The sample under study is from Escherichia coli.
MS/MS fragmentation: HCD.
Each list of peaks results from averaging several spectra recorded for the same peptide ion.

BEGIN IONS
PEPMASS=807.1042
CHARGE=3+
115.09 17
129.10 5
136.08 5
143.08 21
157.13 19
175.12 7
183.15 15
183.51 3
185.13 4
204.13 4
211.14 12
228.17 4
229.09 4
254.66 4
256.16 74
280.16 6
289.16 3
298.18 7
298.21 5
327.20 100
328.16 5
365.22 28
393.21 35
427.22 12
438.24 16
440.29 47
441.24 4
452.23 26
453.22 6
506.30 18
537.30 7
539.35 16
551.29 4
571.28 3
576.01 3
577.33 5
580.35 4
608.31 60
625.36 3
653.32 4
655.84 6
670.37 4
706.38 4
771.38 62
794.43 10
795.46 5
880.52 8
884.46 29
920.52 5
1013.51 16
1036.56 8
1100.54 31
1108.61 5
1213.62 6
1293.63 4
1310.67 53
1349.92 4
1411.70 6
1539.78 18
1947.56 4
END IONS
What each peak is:
mz,ion
175.12,y1
289.16,y2
452.23,y3
551.29,y4
608.31,y5
771.38,y6
884.46,y7
1013.51,y8
1100.54,y9
1213.62,y10
1310.67,y11
655.84,y11^2
1539.78,y14
143.08,b1
256.16,b2
327.20,b3
440.29,b4
539.35,b5
880.52,b8
1293.63,y11-NH3
920.52,b9-NH3
115.09,a1
228.17,a2
157.13,internal IA-CO
183.15,internal PL-CO
185.13,internal IA
211.14,internal PL
229.09,internal NN
280.16,internal PLS-H2O
298.18,internal PLS
298.21,internal IAL
328.16,internal VNN
427.22,internal PLSE
441.24,internal LVNN
136.08,Imm-Y
453.22,y3 13C
Best candidate: [Carbamyl]-VIALVNNLGATPLSELYGVYNR 0.99
Modified residues: carbamylation on the N-terminus; Calculated monoisotopic mass: 2418.2907 Da; Intensity explained: 79%; Bonds covered: 17 of 21; Source protein: PEP-dependent dihydroxyacetone kinase, dihydroxyacetone-binding subunit DhaK (dhaK, P76015); Residues: 278-299; Species: Escherichia coli; Residues the ladder does not order: N6-L8, G9-T11